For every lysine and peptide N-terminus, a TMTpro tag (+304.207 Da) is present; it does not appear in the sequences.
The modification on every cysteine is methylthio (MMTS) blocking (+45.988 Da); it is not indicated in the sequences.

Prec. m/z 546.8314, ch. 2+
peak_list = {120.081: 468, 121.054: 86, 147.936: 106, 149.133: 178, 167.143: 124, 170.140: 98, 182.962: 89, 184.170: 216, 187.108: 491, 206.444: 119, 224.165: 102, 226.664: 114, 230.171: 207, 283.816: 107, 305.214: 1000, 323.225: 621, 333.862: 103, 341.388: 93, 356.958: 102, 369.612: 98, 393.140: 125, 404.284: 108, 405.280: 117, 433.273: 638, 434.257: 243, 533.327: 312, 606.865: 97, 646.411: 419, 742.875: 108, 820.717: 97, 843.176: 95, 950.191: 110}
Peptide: EVLLFPA
Certainty: fairly high, 85%
Lower-ranked matches: none found
Molecular formula: C47[13C]7H86N8[15N]2O13; Explained intensity: 42%; Cleavages seen: 4 of 6; Protein match: Lysine--tRNA ligase (KARS1, Q15046); Position in protein: 566-572; Species: Homo sapiens; Measured neutral mass: 1091.648 Da; Specificity: one end was not made by the enzyme; Stretches of unproven order: L4-F5, P6-A7
What each peak is: 120.081 is immonium F, 187.108 is y2, 305.214 is whole tag, 434.257 is b1, 533.327 is b2, 646.411 is b3

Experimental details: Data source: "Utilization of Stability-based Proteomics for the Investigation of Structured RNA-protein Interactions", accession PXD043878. The biological source of the sample is Homo sapiens. Experimental condition: strain: LNCaP; material: nuclear lysate. The peptides result from digestion with trypsin. Tandem mass spectra were obtained on Orbitrap Exploris 480 by means of HCD fragmentation.